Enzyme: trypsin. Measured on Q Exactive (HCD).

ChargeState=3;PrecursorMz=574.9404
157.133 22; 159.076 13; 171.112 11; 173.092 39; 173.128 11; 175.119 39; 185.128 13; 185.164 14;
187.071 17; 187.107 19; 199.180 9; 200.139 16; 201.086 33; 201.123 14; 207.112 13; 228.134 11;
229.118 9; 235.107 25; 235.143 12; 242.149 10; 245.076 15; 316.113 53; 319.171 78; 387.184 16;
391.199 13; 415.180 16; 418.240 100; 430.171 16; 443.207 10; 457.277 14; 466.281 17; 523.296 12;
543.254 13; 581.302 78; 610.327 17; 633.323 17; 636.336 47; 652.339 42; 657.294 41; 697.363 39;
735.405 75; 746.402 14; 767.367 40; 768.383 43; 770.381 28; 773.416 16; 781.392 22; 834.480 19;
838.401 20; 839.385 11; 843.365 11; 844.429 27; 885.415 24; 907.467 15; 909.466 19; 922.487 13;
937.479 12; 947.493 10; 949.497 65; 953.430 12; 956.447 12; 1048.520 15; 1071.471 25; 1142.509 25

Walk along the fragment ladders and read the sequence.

The 3+ precursor at m/z 574.9404 corresponds to a neutral mass of 1721.799 Da.

y-ion ladder, read starting at the C-terminus, from H2O plus a proton (19.018):
y1 175.119: +156.101 = R
y3 319.171: +144.052 = a gap that may be G + S (this step gives no order)
y4 418.240: +99.069 = V
y5 581.302: +163.062 = Y
y6 652.339: +71.037 = A
y7 767.367: +115.028 = D
y8 838.401: +71.034 = A
y9 953.430: +115.029 = D
Gap between the last y ion and the whole peptide (MH+): 769.38 = an unread stretch

In the b series, reading runs from the N-terminus and begins at a proton (1.007):
b? 430.171: +429.164 = an unread stretch
b? 543.254: +113.083 = L/I
b? 657.294: +114.040 = N
b? 770.381: +113.087 = L/I
b? 885.415: +115.034 = D
b? 956.447: +71.032 = A
b? 1071.471: +115.024 = D
b? 1142.509: +71.038 = A

What the steps support is [429.164]LNLDADAYV[144.052]R; they leave the rest open. Any L could be I.

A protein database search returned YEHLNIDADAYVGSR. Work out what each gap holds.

- YEH: calculated 429.165, observed 429.164
- GS: calculated 144.053, observed 144.052
The peptide's calculated mass is 1721.801 Da.

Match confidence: near certain
Fragment assignments:
| m/z | ion |
|---|---|
| 175.119 | y1 |
| 319.171 | y3 |
| 418.240 | y4 |
| 581.302 | y5 |
| 652.339 | y6 |
| 767.367 | y7 |
| 838.401 | y8 |
| 953.430 | y9 |
| 430.171 | b3 |
| 543.254 | b4 |
| 657.294 | b5 |
| 770.381 | b6 |
| 885.415 | b7 |
| 443.207 | b7++ |
| 956.447 | b8 |
| 1071.471 | b9 |
| 1142.509 | b10 |
| 391.199 | internal AYVG |
Probably mixed in: AEDVVSSMLAK, charge 2, m/z 575.29; its peaks: b2 201.086, b3 316.113, b4 415.180, y6 636.336, y7 735.405, y9 949.497